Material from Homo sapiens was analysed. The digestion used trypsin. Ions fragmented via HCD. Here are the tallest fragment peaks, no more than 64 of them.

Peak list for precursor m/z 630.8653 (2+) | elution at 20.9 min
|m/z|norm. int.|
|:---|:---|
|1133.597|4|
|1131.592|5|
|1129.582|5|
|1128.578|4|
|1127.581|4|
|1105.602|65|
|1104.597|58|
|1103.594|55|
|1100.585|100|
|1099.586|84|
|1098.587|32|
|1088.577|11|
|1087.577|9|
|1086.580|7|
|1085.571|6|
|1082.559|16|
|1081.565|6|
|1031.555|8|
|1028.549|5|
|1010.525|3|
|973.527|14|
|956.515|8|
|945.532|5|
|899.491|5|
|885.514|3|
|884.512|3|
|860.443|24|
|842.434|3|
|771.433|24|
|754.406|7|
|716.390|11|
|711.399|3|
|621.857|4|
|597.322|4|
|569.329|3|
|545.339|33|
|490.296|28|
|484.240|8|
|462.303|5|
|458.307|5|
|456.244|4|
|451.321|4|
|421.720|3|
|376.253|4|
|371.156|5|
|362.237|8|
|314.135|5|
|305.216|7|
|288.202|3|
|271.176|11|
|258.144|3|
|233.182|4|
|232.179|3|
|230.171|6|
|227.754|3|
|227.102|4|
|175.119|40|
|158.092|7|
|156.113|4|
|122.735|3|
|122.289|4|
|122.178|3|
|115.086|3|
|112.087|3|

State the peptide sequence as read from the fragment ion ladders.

Taking the precursor at m/z 630.8653 with its charge of 2+, we get a neutral mass of 1259.716 Da.

Beginning at water plus a proton (19.018), read the y ions from the C-terminus:
y1 175.119: +156.101 = R
y2 288.202: +113.083 = L/I
y4 458.307: +170.105 = a gap that fits A + V, or G + L/I (order open)
y5 545.339: +87.032 = S
y7 771.433: +226.094 = a gap that fits E + P (order open)
y8 899.491: +128.058 = Q
From: last y ion; to: whole peptide (MH+); difference: 361.23 = G with the terminal +304.21

b-ion ladder, read starting at the N-terminus, from a single proton (1.007):
b1 362.237: +361.230 = G with the terminal +304.21
b2 490.296: +128.059 = Q
b4 716.390: +226.094 = a gap that fits E + P (order open)
b6 860.443: +144.053 = a gap that fits G + S (order open)
b7 973.527: +113.084 = L/I
Step from the last b ion to MH+ less water: 269.19 = a gap that fits L/I + R (order open)

Given the precursor mass, the b ion at 860.443 and the y ion at 458.307 break bonds that are 57.02 apart: G

Combined: [+304.2071]-GQ[226.094 Da]SGLLR. These steps give only the mass of each gap. L = Leu or Ile.

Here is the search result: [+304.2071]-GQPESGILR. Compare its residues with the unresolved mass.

- PE: calculated 226.095, observed 226.094
Its calculated mass is 1259.716 Da, and the precursor gives 1259.716.

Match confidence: very high, 99%
What each peak is: 112.087 = imm. R-NH3, 158.092 = y1-NH3, 175.119 = y1, 258.144 = internal SGI, 271.176 = y2-NH3, 288.202 = y2, 305.216 = cleaved tag, 314.135 = internal PES, 362.237 = b1, 371.156 = internal PESG, 458.307 = y4, 462.303 = a2, 484.240 = internal PESGI, 490.296 = b2, 545.339 = y5, 569.329 = b3-H2O, 597.322 = internal PESGIL, 621.857 = precursor-H2O(2+), 716.390 = b4, 754.406 = y7-NH3, 771.433 = y7, 842.434 = b6-H2O, 860.443 = b6, 899.491 = y8, 945.532 = a7, 973.527 = b7